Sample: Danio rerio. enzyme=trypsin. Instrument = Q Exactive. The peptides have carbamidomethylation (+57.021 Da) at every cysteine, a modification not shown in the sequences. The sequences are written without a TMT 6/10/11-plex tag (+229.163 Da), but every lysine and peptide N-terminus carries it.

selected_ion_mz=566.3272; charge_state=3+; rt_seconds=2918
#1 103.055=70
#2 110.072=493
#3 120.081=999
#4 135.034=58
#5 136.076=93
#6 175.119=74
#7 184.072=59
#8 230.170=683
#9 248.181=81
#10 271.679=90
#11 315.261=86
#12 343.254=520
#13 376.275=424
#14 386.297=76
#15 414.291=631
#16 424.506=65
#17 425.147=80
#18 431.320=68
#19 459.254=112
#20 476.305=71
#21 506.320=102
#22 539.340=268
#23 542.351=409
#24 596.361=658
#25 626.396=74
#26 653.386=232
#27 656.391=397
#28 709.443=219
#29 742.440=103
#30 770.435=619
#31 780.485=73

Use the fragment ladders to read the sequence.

The precursor m/z of 566.3272 at charge 3+ translates to a neutral mass of 1695.960 Da.

The y ladder begins at 19.018 (water plus a proton) and is read from the C-terminus:
y1 376.275: +357.257 = K(+229.16)
y2 539.340: +163.065 = Y
y3 596.361: +57.021 = G
y4 709.443: +113.082 = L/I
y5 780.485: +71.042 = A
Mass difference, last y ion to MH+: 916.48 = an unread stretch

Stepping through the b ions from the N-terminus, beginning from a proton (1.007):
b1 343.254: +342.247 = L/I with the terminal +229.16
b2 414.291: +71.037 = A
b3 542.351: +128.060 = Q
b4 656.391: +114.040 = N
b5 770.435: +114.044 = N

b 770.435 plus y 780.485 differs from the neutral mass plus two protons by 147.05 = F

Sequence matched: LAQNNFALGYK (theoretical mass 1695.971 Da). The masses do not tell L from I, so that choice is not read from the ladders.

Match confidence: high
What each peak is:
120.081 Imm-F
136.076 Imm-Y
230.170 whole tag
315.261 a1
343.254 b1
376.275 y1
386.297 a2
414.291 b2
539.340 y2
542.351 b3
596.361 y3
656.391 b4
709.443 y4
742.440 a5
770.435 b5
780.485 y5